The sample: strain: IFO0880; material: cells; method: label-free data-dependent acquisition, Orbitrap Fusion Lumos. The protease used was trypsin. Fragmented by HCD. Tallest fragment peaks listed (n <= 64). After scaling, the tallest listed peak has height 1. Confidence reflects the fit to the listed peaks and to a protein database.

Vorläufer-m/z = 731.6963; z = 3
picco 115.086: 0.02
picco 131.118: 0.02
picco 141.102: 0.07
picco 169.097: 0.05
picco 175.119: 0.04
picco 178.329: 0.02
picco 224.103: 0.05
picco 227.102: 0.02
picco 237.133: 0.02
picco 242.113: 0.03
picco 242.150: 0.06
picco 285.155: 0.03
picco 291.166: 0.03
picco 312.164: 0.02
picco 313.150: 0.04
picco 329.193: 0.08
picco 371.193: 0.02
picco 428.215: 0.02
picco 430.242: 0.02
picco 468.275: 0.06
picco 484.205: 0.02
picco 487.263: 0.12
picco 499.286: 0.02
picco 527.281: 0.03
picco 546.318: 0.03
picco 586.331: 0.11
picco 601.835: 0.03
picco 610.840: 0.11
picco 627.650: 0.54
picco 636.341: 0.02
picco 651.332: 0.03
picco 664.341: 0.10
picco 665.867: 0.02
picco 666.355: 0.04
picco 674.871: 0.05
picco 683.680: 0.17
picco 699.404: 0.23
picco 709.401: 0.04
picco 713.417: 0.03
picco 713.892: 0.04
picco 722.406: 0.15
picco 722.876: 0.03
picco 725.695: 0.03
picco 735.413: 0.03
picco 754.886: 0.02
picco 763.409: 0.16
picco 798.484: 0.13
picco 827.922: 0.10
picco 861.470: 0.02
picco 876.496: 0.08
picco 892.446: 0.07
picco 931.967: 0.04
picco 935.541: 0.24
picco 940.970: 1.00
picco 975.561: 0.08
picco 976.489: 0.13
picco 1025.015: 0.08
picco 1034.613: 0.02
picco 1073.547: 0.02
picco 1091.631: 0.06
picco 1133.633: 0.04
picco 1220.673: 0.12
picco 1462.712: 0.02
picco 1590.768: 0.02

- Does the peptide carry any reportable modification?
  None.

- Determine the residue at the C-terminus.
  Lysine, symbol K.

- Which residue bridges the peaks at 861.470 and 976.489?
  Peak-to-peak difference 115.019; matches aspartate (D), residue mass 115.027.

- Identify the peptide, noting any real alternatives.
  GSPAPEEQPARPDLESLQSGK
Estimated probability: 98%

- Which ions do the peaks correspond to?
  224.103 b(3)-18, 242.113 b(3), 285.155 a(4), 291.166 y(3), 313.150 b(4), 484.205 internal PEEQ, 651.332 y(18)^3, 683.680 y(19)^3, 725.695 precursor-18^3, 754.886 y(14)-17^2, 763.409 y(14)^2, 827.922 y(15)^2, 861.470 y(8), 892.446 y(16)^2, 931.967 y(17)-18^2, 940.970 y(17)^2, 976.489 y(9), 1025.015 y(19)^2, 1073.547 y(10)
Probable co-eluting peptide: LQEGVHVIVGTPGR, charge 2, m/z 731.41; its peaks: 175.119 y(1), 242.150 b(2), 329.193 y(3), 371.193 b(3), 428.215 b(4), 430.242 y(4), 487.263 y(5), 527.281 b(5), 586.331 y(6), 664.341 b(6), 798.484 y(8), 876.496 b(8), 935.541 y(9), 975.561 b(9), 1034.613 y(10), 1091.631 y(11), 1133.633 b(11), 1220.673 y(12)